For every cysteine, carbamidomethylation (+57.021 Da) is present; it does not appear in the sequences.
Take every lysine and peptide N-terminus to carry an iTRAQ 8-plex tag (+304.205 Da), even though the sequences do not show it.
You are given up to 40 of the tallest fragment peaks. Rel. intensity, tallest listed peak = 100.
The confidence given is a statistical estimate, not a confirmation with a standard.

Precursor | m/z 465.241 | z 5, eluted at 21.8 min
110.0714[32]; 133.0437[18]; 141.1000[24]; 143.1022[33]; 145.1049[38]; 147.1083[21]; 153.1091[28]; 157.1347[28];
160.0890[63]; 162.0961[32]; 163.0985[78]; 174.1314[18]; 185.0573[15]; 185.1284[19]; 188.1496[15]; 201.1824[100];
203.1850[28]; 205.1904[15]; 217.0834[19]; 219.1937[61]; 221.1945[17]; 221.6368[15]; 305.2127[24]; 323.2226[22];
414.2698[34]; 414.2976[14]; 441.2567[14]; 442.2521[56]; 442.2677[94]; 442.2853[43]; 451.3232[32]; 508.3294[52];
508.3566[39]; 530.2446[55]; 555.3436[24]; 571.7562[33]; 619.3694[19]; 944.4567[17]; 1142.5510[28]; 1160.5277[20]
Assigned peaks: 110.0714: immonium H, 133.0437: immonium C(cam), 221.6368: b1++, 305.2127: tag ion, 414.2698: a1, 442.2677: b1, 451.3232: y1, 530.2446: b7++, 571.7562: b8-H2O++, 619.3694: y3-H2O, 944.4567: b6, 1160.5277: b8
First choice: HIGGCDDTLALNNEGK, 0.90
Formula: C83[13C]14H160N28[15N]2O33S
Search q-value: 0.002
Taxon: Oryza sativa
Measured neutral mass: 2321.169 Da
Residues whose order the peaks leave open: I2-D6, L9-G15

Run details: The sample was obtained from Oryza sativa. Proteogenomic meta-analysis re-searching nine public rice proteomics data sets against a database built from 29 RNA-Seq data sets plus official annotations, to find novel peptides that improve the rice genome annotation. No experimental groups are compared. The proteins underwent trypsin digestion.